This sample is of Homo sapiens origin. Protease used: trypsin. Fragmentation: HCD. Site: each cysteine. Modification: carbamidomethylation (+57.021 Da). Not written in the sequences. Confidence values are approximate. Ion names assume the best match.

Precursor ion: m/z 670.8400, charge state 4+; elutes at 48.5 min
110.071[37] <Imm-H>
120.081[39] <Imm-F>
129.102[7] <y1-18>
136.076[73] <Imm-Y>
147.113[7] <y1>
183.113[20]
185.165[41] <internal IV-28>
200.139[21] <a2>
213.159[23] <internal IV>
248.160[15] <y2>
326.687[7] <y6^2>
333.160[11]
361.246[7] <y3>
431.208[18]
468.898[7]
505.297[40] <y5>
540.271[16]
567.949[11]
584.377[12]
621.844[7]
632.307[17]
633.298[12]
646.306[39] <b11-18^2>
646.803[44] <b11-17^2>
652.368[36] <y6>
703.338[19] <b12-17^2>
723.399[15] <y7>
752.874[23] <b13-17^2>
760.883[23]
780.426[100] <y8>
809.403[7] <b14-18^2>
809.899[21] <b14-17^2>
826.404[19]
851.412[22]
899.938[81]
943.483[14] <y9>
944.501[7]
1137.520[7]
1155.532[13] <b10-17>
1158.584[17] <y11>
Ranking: {"QVMNTHFNSLHIVNTYGAFGSITK isolated at M+1": "likely", "Q[+0.9840]VMNTHFNSLHIVNTYGAFGSITK": "unlikely"}
Protein: Lipase maturation factor 1 (LMF1, Q96S06)
Protein positions: 391-414
Protein's organism: Homo sapiens
Observed mass: 2679.331 Da (M+1 peak)